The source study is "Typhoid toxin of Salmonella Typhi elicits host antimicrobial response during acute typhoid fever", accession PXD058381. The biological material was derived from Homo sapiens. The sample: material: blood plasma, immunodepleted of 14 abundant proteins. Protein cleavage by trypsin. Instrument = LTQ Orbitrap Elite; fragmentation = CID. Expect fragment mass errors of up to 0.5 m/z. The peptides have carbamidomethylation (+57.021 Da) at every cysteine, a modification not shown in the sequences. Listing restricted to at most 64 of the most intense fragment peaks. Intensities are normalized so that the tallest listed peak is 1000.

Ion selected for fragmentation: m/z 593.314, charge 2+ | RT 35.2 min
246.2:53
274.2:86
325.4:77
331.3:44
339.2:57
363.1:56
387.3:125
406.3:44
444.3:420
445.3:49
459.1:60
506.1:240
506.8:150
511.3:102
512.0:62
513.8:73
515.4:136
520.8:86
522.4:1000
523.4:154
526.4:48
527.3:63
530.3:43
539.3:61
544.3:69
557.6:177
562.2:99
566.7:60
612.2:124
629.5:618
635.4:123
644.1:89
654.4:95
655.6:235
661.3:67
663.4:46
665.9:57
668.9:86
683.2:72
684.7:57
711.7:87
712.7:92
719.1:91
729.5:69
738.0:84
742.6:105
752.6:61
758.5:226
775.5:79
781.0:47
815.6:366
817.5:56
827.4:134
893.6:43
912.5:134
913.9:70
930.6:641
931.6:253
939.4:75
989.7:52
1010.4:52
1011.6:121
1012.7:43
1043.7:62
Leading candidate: AAIS[Formyl]GENAGLVR (prob. 0.90)
Mods: formylation on S4
Calculated monoisotopic mass: 1184.6150 Da
Intensity explained: 54%
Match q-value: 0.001
Protein: Inter-alpha-trypsin inhibitor heavy chain H1 (ITIH1, P19827)
Measured neutral mass: 1184.613 Da
Residues whose order the peaks leave open: none
Explained peaks: 274.2 = y(2) | 387.3 = y(3) | 444.3 = y(4) | 445.3 = y(4) isotope | 515.4 = y(5) | 522.4 = y(10) 2+ | 539.3 = b(6)-H2O | 629.5 = y(6) | 654.4 = b(7)-NH3 | 742.6 = b(8) | 758.5 = y(7) | 815.6 = y(8) | 912.5 = b(10) | 930.6 = y(9) | 931.6 = y(9) isotope | 1011.6 = b(11) | 1012.7 = b(11) isotope | 1043.7 = y(10)